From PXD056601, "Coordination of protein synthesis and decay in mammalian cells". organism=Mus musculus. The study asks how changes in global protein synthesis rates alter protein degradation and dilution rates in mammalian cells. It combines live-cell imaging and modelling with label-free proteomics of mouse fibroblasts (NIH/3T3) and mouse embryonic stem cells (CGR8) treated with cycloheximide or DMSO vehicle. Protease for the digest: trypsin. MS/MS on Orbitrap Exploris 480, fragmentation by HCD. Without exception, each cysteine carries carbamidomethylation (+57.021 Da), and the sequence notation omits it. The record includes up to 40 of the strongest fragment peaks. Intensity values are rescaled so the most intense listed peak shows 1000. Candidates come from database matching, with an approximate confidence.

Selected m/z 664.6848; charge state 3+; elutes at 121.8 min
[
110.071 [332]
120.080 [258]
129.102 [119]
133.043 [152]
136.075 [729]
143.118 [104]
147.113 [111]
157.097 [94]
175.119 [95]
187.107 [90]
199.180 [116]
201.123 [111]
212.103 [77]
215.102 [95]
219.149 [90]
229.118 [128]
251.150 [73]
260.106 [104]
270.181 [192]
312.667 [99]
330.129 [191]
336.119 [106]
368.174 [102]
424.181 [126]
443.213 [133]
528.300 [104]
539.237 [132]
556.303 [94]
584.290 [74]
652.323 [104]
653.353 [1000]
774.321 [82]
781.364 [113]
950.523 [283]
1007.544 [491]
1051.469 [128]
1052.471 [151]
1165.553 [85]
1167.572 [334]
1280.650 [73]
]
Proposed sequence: VGILDVDLCGPSIPHMLR, probability 0.99
Mods: only the fixed ones; Elemental formula: C87H146N24O25S2; Calculated mass: 1991.0332 Da; Mass error: -0.3 ppm; Share of listed intensity explained: 58%; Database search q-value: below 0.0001; Source protein: Cytosolic Fe-S cluster assembly factor NUBP2 (Nubp2, Q9R061); Protein positions: 50-67; Species: Mus musculus; Stretches of unproven order: V1-G2, L4-D7, P11-I13, H15-L17
Labelled peaks:
imm H 110.07
a2 129.10
imm C(cam) 133.04
b2 157.10
y1 175.12
internal DV-28 187.11
internal SI 201.12
internal DV 215.10
internal LD 229.12
b3 270.18
internal DVD 330.13
internal LDVD 443.21
y4 556.30
y10^2+ 584.29
y5 653.35
y8 950.52
y9 1007.54
y10 1167.57
y11 1280.65
Likely also present: MVHNGIEYGDMQLICEAYHLMK (4+, m/z 663.81): y1 147.11, b3 368.17, b5 539.24, b6 652.32, b7 781.36, y8 1051.47